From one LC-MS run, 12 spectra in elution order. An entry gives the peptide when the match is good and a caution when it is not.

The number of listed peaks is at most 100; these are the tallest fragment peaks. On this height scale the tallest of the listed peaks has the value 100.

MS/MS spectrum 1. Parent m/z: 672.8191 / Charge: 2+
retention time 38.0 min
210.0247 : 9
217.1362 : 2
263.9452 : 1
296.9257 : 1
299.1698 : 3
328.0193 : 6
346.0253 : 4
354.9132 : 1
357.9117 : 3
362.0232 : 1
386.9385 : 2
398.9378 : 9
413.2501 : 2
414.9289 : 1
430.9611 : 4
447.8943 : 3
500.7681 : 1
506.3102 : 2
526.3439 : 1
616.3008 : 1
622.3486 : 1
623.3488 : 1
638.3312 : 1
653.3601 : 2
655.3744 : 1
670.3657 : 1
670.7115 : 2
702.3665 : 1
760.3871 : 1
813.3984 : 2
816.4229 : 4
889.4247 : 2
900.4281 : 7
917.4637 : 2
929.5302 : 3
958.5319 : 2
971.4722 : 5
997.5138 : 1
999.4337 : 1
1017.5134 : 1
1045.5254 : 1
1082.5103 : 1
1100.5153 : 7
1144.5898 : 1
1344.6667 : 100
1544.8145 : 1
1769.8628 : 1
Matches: {"LMEASC(+57.02)AGQHLK": 0.90}
Mods: carbamidomethylation on C6
Calculated mass: 1343.6326 Da
Backbone bonds with an ion: 5 of 11
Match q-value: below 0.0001
Source protein: Fimbrial protein (VC35_01830, A0A0F4U3Z3)
Protein's organism: Pseudomonas fluorescens
Residues whose order the peaks leave open: L1-M2, A7-K12
Fragment ions: 653.3601 is y6; 813.3984 is y7; 900.4281 is y8; 971.4722 is y9; 1100.5153 is y10; 1082.5103 is y10-18; 217.1362 is a2

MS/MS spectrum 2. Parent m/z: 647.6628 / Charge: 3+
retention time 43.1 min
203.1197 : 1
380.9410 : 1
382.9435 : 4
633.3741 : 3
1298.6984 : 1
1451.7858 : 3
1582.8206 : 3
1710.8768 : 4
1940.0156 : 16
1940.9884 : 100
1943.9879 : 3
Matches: {"MVQMHANAREEIKEVR": 0.60}
Fragment ions: 1451.7858 is y12; 1582.8206 is y13; 1710.8768 is y14; 203.1197 is a2; 1940.9884 is prec

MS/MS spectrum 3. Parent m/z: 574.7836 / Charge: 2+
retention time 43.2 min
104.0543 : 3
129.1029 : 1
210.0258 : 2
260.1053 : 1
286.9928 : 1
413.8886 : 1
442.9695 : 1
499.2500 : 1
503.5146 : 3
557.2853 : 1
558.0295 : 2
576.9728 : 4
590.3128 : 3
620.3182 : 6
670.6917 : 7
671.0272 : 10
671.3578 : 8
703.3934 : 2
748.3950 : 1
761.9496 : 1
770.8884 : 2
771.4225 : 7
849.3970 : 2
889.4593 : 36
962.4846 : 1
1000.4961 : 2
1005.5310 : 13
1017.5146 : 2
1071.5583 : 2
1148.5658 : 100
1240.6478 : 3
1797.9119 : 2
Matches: {"MQGELTAVDGK": 0.90}
Mods: none
Calculated mass: 1147.5543 Da
Backbone bonds with an ion: 4 of 10
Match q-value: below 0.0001
Residues whose order the peaks leave open: G3-E4, T6-K11
Fragment ions: 590.3128 is y6; 703.3934 is y7; 889.4593 is y9; 1017.5146 is y10; 260.1053 is b2; 129.1029 is y1-18; 1000.4961 is y10-17; 104.0543 is Imm-M

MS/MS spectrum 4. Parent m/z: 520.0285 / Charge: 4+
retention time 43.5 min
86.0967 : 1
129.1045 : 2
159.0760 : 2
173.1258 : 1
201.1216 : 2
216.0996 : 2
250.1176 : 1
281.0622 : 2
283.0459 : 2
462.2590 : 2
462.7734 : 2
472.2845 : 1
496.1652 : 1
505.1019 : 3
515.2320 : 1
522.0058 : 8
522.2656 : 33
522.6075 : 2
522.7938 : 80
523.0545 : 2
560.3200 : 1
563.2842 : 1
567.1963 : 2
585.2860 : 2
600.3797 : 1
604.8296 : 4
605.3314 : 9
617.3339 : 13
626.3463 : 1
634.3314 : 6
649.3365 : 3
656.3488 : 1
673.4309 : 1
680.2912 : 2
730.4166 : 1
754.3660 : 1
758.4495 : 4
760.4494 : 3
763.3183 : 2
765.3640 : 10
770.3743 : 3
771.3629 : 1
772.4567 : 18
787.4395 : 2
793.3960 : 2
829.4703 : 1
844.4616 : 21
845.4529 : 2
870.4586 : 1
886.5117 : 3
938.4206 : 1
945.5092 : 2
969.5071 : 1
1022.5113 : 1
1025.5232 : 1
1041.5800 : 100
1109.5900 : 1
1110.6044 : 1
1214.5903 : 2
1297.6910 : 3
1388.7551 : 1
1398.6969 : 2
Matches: {"VQEVEANVVADPPKKPDNK": 0.90}
Mods: none
Calculated mass: 2076.0851 Da
Backbone bonds with an ion: 5 of 18
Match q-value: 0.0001
Residues whose order the peaks leave open: V1-Q2, E3-E5, A6-N7, A10-K19
Fragment ions: 1109.5900 is y10; 604.8296 is y11^2; 617.3339 is y17^3; 585.2860 is b5; 770.3743 is b7; 1022.5113 is b10-17

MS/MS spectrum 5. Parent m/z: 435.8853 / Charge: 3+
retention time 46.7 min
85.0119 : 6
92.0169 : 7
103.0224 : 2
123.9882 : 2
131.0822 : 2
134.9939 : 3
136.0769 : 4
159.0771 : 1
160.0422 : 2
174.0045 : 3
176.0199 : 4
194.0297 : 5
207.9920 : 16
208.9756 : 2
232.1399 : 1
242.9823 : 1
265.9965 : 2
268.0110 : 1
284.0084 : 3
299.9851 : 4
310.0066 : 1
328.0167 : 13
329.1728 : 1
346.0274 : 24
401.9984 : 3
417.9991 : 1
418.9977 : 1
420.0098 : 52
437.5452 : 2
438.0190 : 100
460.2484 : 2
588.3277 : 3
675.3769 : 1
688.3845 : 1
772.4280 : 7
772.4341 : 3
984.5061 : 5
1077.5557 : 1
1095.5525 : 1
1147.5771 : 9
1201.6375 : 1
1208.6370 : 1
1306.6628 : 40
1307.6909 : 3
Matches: {"SAYPDPSKLDGR": 0.90}
Mods: none
Calculated mass: 1304.6361 Da
Backbone bonds with an ion: 6 of 11
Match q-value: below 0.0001
Source protein: Methionine--tRNA ligase (metG, Q3K7L0)
Protein's organism: Pseudomonas fluorescens
Residues whose order the peaks leave open: S1-A2, P4-D5, S7-K8, L9-D10, G11-R12
Fragment ions: 232.1399 is y2; 460.2484 is y4; 675.3769 is y6; 772.4341 is y7; 984.5061 is y9; 1147.5771 is y10; 159.0771 is b2; 131.0822 is a2; 136.0769 is Imm-Y

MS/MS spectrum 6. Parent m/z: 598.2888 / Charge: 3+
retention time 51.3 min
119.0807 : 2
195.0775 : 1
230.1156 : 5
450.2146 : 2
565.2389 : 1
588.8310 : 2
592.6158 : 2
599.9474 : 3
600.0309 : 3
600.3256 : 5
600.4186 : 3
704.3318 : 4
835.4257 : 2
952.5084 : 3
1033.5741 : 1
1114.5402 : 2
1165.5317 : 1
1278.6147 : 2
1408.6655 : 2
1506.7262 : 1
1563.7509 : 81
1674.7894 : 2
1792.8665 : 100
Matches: {"TQGVEITVREDDGSMR": 0.90}
Mods: none
Calculated mass: 1791.8421 Da
Backbone bonds with an ion: 7 of 15
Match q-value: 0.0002
Residues whose order the peaks leave open: T1-Q2, T7-D11, G13-R16
Fragment ions: 450.2146 is y4; 565.2389 is y5; 1165.5317 is y10; 1278.6147 is y11; 704.3318 is y12^2; 1506.7262 is y13; 1563.7509 is y14; 230.1156 is b2; 1674.7894 is y15-17; 592.6158 is prec-17^3; 1792.8665 is prec

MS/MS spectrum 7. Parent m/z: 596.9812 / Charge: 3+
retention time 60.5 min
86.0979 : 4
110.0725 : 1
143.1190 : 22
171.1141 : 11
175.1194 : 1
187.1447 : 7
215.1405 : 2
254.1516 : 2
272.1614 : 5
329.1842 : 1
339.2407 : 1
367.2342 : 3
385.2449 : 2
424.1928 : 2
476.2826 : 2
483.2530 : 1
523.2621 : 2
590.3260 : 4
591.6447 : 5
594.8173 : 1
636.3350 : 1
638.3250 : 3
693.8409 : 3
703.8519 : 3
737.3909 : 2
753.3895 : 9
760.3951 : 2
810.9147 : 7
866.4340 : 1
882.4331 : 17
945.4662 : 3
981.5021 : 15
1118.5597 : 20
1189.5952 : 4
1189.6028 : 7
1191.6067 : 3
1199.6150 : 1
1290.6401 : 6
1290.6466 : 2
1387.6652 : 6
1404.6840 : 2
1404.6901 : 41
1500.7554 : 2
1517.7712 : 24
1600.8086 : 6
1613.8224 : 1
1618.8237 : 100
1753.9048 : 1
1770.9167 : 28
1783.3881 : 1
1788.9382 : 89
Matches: {"GITINTAHVEYNSTIR": 0.99}
Mods: none
Calculated mass: 1787.9166 Da
Backbone bonds with an ion: 12 of 15
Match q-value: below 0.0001
Residues whose order the peaks leave open: G1-I2, S13-I15
Fragment ions: 175.1194 is y1; 476.2826 is y4; 590.3260 is y5; 753.3895 is y6; 882.4331 is y7; 981.5021 is y8; 1118.5597 is y9; 1189.5952 is y10; 1290.6466 is y11; 1404.6840 is y12; 1517.7712 is y13; 1618.8237 is y14; 171.1141 is b2; 272.1614 is b3; 385.2449 is b4; 1199.6150 is b11; 1387.6652 is y12-17; 693.8409 is y12-18^2; 1500.7554 is y13-17; 1600.8086 is y14-18; 254.1516 is b3-18; 367.2342 is b4-18; 143.1190 is a2; 187.1447 is IT-28 internal; 215.1405 is IT internal; 329.1842 is TIN internal; 424.1928 is NTAH internal; 86.0979 is Imm-L/I; 110.0725 is Imm-H

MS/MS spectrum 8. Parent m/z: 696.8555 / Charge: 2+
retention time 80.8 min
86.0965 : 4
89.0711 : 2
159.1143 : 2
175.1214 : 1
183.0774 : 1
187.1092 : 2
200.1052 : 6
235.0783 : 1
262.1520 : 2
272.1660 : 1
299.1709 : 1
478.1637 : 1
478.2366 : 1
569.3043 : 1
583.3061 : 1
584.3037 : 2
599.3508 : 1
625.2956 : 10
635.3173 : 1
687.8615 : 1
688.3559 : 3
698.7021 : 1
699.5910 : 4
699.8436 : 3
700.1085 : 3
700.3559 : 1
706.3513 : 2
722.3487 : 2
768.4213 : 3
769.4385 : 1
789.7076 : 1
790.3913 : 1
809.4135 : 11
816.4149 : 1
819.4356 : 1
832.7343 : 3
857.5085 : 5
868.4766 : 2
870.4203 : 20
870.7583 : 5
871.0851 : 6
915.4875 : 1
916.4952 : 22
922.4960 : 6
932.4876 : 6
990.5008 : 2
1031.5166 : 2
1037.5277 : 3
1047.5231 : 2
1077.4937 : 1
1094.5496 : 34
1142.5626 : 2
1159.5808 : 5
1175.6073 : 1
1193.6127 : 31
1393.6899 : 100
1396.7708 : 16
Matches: {"AQVGDLLAFTDSR": 0.99}
Mods: none
Calculated mass: 1391.7045 Da
Backbone bonds with an ion: 9 of 12
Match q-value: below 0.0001
Source protein: tRNA pseudouridine synthase D (truD, Q3KH85)
Protein's organism: Pseudomonas fluorescens
Residues whose order the peaks leave open: A1-Q2, L7-A8, T10-D11
Fragment ions: 175.1214 is y1; 262.1520 is y2; 625.2956 is y5; 809.4135 is y7; 922.4960 is y8; 1037.5277 is y9; 1094.5496 is y10; 1193.6127 is y11; 200.1052 is b2; 299.1709 is b3; 584.3037 is b6; 768.4213 is b8; 915.4875 is b9; 1175.6073 is y11-18; 183.0774 is b2-17; 687.8615 is prec-18^2; 688.3559 is prec-17^2; 86.0965 is Imm-L/I

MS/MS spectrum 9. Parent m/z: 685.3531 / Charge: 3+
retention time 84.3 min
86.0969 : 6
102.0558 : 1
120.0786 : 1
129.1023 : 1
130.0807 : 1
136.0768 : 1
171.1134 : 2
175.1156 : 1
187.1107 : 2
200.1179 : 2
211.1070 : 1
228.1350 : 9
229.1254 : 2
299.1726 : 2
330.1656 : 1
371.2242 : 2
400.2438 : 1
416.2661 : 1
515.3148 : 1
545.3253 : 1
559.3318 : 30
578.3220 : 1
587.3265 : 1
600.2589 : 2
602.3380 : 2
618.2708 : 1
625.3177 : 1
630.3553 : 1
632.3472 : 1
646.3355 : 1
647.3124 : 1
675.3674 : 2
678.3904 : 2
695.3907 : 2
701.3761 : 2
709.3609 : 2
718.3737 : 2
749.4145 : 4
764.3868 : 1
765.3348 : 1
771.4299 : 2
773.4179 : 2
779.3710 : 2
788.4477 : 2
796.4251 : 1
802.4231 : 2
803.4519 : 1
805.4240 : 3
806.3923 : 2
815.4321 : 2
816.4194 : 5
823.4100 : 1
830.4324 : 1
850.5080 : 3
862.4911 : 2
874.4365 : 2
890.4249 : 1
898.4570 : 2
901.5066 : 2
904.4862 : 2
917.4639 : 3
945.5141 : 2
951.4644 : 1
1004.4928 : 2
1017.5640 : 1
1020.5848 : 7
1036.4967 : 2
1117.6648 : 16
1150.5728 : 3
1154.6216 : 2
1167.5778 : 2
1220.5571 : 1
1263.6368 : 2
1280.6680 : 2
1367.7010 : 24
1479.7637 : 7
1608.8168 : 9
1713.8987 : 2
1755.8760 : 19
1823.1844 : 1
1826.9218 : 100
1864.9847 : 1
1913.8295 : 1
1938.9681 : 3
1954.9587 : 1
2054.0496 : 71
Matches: {"VQAFEAQLSEYFGGRPVR": 0.99}
Mods: none
Calculated mass: 2053.0381 Da
Backbone bonds with an ion: 9 of 17
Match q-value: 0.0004
Residues whose order the peaks leave open: A6-Q7, S9-Y11, F12-V17
Fragment ions: 175.1156 is y1; 788.4477 is y7; 1167.5778 is y10; 1280.6680 is y11; 1479.7637 is y13; 1608.8168 is y14; 1755.8760 is y15; 1826.9218 is y16; 1954.9587 is y17; 228.1350 is b2; 299.1726 is b3; 771.4299 is y7-17; 1150.5728 is y10-17; 1263.6368 is y11-17; 211.1070 is b2-17; 330.1656 is LSE internal; 86.0969 is Imm-L/I; 102.0558 is Imm-E; 120.0786 is Imm-F; 136.0768 is Imm-Y

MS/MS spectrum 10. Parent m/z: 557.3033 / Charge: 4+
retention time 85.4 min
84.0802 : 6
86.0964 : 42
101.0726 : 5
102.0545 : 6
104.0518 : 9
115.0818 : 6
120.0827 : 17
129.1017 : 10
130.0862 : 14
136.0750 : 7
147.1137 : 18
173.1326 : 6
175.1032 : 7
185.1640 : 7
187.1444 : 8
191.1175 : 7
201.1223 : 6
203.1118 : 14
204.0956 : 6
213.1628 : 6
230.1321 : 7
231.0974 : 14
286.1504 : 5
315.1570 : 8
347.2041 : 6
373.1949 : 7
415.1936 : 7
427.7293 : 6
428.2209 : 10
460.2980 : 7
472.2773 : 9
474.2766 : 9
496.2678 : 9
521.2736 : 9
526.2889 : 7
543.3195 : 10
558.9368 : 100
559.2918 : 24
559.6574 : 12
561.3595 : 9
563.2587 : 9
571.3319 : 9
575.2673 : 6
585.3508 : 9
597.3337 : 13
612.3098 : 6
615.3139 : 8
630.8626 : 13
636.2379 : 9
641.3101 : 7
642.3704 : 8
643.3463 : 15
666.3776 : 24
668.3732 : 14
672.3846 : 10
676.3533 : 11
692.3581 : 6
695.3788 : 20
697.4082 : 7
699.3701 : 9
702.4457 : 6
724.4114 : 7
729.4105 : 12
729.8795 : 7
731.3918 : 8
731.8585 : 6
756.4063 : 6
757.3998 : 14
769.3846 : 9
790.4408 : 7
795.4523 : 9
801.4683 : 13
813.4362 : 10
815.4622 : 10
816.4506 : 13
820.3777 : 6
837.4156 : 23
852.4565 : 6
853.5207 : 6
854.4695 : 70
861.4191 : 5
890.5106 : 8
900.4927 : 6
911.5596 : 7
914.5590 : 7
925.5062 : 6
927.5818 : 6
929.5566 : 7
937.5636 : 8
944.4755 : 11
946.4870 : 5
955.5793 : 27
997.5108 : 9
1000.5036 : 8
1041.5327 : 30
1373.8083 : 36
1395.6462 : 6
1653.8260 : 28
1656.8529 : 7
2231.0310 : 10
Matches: {"TEPLRIVFAGTPEFAAEHLK": 0.90}
Mods: none
Calculated mass: 2225.1845 Da
Backbone bonds with an ion: 7 of 19
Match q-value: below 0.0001
Source protein: Methionyl-tRNA formyltransferase (fmt, Q3KKE6)
Protein's organism: Pseudomonas fluorescens
Residues whose order the peaks leave open: T1-E2, P3-R5, I6-T11, E13-F14, E17-L19
Fragment ions: 147.1137 is y1; 526.2889 is y4; 668.3732 is y6; 944.4755 is y8; 1041.5327 is y9; 521.2736 is y9^2; 231.0974 is b2; 597.3337 is b5; 129.1017 is y1-18; 130.0862 is y1-17; 347.2041 is b6-17^2; 84.0802 is Imm-K-17; 86.0964 is Imm-L/I; 102.0545 is Imm-E; 120.0827 is Imm-F

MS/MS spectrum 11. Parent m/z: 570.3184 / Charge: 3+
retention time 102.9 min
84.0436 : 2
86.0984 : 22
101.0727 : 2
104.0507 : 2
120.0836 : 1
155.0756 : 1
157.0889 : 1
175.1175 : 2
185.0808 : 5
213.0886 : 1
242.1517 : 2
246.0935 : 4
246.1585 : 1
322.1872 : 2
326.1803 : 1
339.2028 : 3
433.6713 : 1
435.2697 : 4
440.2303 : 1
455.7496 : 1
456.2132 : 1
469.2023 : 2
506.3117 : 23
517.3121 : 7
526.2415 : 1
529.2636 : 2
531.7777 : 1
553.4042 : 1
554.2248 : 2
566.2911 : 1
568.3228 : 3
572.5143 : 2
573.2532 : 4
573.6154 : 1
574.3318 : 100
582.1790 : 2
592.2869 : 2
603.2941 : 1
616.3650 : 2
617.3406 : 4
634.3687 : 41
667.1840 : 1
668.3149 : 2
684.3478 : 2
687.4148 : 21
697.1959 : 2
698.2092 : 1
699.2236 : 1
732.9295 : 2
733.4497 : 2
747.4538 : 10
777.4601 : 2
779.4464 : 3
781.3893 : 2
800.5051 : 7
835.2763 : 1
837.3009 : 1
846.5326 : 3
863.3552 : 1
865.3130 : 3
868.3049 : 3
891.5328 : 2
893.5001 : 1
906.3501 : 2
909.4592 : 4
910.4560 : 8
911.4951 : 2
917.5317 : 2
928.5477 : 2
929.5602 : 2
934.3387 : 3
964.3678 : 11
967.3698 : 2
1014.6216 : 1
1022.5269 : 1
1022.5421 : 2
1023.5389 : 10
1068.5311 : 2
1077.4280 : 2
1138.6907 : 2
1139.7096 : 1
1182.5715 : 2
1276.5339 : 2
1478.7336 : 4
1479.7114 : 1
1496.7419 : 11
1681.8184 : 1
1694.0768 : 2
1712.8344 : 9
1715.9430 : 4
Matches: {"MNPDIPLQLLGGITAR": 0.95}
Mods: none
Calculated mass: 1707.9342 Da
Backbone bonds with an ion: 10 of 15
Residues whose order the peaks leave open: M1-N2, P3-I5, G12-T14
Fragment ions: 175.1175 is y1; 246.1585 is y2; 517.3121 is y5; 574.3318 is y6; 687.4148 is y7; 800.5051 is y8; 928.5477 is y9; 1138.6907 is y11; 246.0935 is b2; 668.3149 is b6; 781.3893 is b7; 909.4592 is b8; 1022.5269 is b9; 554.2248 is b5-17; 213.0886 is PD internal; 242.1517 is LQ internal; 339.2028 is PLQ internal; 84.0436 is Imm-Q-17; 86.0984 is Imm-L/I; 104.0507 is Imm-M

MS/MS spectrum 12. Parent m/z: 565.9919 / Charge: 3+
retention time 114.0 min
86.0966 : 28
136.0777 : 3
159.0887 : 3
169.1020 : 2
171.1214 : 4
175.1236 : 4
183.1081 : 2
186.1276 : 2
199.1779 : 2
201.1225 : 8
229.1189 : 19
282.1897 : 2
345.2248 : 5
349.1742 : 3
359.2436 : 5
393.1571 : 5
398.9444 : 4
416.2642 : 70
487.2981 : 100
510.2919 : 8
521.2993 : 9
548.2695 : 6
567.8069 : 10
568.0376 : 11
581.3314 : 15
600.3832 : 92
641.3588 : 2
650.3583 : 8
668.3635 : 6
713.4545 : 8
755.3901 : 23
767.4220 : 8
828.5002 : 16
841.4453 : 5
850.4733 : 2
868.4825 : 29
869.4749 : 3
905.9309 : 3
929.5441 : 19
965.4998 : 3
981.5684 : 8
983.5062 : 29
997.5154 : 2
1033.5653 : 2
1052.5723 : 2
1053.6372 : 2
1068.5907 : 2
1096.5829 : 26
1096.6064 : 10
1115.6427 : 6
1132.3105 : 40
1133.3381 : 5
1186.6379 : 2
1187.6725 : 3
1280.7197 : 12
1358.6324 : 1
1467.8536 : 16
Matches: {"VEPALASVTDILAGALR": 0.99}
Mods: none
Calculated mass: 1694.9567 Da
Backbone bonds with an ion: 11 of 16
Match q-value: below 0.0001
Residues whose order the peaks leave open: V1-E2, P3-L5, A15-R17
Fragment ions: 359.2436 is y3; 416.2642 is y4; 487.2981 is y5; 600.3832 is y6; 713.4545 is y7; 828.5002 is y8; 929.5441 is y9; 1115.6427 is y11; 1467.8536 is y15; 229.1189 is b2; 510.2919 is b5; 581.3314 is b6; 668.3635 is b7; 767.4220 is b8; 868.4825 is b9; 983.5062 is b10; 1096.5829 is b11; 1280.7197 is b13; 650.3583 is b7-18; 850.4733 is b9-18; 965.4998 is b10-18; 201.1225 is a2; 1068.5907 is a11; 86.0966 is Imm-L/I

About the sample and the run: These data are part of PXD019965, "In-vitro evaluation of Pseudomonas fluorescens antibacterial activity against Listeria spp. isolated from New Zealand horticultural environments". The sample under study is from Pseudomonas fluorescens. Recorded for this sample: material: cells; medium: BHI broth; time: 24 h growth; extract: whole-cell lysate, tryptic digest. Digestion protease: trypsin. The mass spectrometer used for acquisition was TripleTOF 6600.